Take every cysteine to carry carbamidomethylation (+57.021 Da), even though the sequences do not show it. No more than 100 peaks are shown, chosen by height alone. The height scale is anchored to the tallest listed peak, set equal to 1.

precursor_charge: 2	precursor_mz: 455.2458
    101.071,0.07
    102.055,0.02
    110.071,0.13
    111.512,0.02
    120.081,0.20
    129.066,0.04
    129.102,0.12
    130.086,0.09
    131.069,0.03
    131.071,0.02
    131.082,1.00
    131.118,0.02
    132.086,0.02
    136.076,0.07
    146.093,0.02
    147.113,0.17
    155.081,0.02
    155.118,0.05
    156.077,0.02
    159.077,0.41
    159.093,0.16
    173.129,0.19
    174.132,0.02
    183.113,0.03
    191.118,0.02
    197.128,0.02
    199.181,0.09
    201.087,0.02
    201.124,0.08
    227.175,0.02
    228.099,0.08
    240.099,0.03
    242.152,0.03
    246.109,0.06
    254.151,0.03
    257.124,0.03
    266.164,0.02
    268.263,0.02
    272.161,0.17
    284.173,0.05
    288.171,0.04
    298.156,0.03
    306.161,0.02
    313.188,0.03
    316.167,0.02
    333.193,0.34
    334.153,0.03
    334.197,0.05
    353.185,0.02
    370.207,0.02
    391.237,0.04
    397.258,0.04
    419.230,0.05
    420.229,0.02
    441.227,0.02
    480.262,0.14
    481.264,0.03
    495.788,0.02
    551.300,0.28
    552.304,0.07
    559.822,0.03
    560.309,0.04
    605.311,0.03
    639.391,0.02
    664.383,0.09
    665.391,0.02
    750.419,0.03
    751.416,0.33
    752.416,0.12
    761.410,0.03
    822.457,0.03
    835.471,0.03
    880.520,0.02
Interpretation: SASLAFWK
Match confidence: very high, 99%
Mods: none | Formula: C44H64N10O11 | Calculated monoisotopic mass: 908.4756 Da | Precursor mass error: +1.6 ppm | Explained intensity: 77% | Precursor neutral mass: 908.477 Da | Order not shown by the fragments: none
Matched peaks: 131.08 = a2, 159.08 = b2, 333.19 = y2, 751.42 = y6, 551.30 = y4, 120.08 = imm(F), 173.13 = int SL-CO, 147.11 = y1, 272.16 = int ASL, 159.09 = imm(W), 480.26 = y3, 129.10 = y1-H2O, 752.42 = y6 isotope, 664.38 = y5, 130.09 = y1-NH3, 228.10 = b3-H2O, 201.12 = int SL, 552.30 = y4 isotope, 246.11 = b3, 419.23 = int SLAF, 334.20 = y2 isotope, 822.46 = y7, 334.15 = int FW, 481.26 = y3 isotope, 183.11 = int SL-H2O, 254.15 = int ASL-H2O, 306.16 = int FW-CO, 665.39 = y5 isotope, 316.17 = y2-NH3, 132.09 = a2 isotope, 174.13 = int SL-CO isotope, 420.23 = int SLAF isotope

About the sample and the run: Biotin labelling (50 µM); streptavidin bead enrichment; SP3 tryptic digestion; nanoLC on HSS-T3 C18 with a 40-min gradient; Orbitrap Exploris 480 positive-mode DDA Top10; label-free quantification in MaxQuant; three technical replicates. Sample conditions: organism: Plasmodium falciparum; strain: NF54; extract: streptavidin pull-down of biotinylated proteins; method: nanoLC-MS/MS Orbitrap Exploris 480 DDA positive mode. The peptides result from digestion with trypsin. MS2 fragmentation method: HCD.